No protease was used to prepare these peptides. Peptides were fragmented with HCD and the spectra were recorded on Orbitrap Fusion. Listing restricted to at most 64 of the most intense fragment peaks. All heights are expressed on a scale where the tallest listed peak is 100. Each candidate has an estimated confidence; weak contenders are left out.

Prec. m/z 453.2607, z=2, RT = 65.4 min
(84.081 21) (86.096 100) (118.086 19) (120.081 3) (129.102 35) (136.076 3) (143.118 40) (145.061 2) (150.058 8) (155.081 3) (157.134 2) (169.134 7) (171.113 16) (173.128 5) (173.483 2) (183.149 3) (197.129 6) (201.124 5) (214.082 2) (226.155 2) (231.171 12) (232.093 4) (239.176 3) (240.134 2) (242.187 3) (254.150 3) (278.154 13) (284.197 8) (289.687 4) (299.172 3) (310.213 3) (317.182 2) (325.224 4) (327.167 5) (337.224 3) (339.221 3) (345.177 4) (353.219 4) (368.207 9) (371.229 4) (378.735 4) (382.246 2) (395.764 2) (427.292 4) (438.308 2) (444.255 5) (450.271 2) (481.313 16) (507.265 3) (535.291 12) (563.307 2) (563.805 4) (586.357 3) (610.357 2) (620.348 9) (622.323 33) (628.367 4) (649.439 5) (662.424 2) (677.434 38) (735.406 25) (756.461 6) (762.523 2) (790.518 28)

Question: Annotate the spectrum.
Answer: {"y1 +M": 150.058, "y2 +K": 278.154, "y5 +GSI": 535.291, "y6 +S": 622.323, "y7 +L": 735.406, "y7^2+": 368.207, "b2 +GL": 171.113, "b3 +L": 284.197, "b4 +S": 371.229, "b7 +GSI": 628.367, "b8 +K": 756.461, "b8^2+": 378.735, "b4-H2O": 353.219, "b7-H2O": 610.357, "a2": 143.118, "prec-H2O^2+": 444.255, "internal SG": 145.061, "internal LS-CO": 173.128, "internal LS": 201.124, "internal SGS-H2O": 214.082, "internal SGS": 232.093, "internal IK": 242.187, "internal LSGS": 345.177, "imm. K-NH3": 84.081, "imm. L/I": 86.096}

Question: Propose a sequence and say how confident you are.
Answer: GLLSGSIKM, probability 99%

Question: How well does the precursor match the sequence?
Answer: The calculated m/z is 453.2599, so the error is +1.8 ppm.

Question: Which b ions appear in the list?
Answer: b2, b3, b4, b7 and b8.

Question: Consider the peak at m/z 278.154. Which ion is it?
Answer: m/z 278.154 = y2; the last 2 residues (KM), charge 1+.

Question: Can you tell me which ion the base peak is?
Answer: For m/z 86.096, the assignment is imm. L/I: the immonium ion of leucine or isoleucine.